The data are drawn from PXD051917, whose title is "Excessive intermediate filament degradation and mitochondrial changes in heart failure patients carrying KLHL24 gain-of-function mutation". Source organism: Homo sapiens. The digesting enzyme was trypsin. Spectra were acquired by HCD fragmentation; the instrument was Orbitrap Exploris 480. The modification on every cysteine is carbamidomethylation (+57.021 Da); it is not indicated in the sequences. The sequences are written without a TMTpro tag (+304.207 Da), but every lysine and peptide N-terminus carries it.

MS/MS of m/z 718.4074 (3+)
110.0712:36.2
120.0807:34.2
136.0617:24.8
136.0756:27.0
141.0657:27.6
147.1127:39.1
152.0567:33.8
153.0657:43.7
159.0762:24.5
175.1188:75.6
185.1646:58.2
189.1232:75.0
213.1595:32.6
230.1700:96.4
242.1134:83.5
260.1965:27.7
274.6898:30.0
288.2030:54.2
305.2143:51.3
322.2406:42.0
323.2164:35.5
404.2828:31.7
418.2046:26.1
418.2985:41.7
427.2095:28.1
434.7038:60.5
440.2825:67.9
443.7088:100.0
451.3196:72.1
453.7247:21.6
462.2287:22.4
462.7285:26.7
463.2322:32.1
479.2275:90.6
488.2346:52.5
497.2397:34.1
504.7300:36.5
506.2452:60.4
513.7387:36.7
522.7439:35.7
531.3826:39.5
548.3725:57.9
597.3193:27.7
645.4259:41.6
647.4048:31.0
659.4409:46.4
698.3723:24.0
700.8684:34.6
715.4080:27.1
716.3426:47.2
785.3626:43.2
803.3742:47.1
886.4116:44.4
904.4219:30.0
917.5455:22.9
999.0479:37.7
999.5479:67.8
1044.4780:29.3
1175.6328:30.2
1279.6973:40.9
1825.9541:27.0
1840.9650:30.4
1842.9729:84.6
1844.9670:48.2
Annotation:
175.1188,y1
288.2030,y2
715.4080,y6
404.2828,b1
698.3723,y6-NH3
305.2143,whole tag
Top hit: VTEENKELANELR [0.90]
Theoretical neutral mass: 2152.1985 Da | Error: +0.9 ppm | Matched intensity: 9%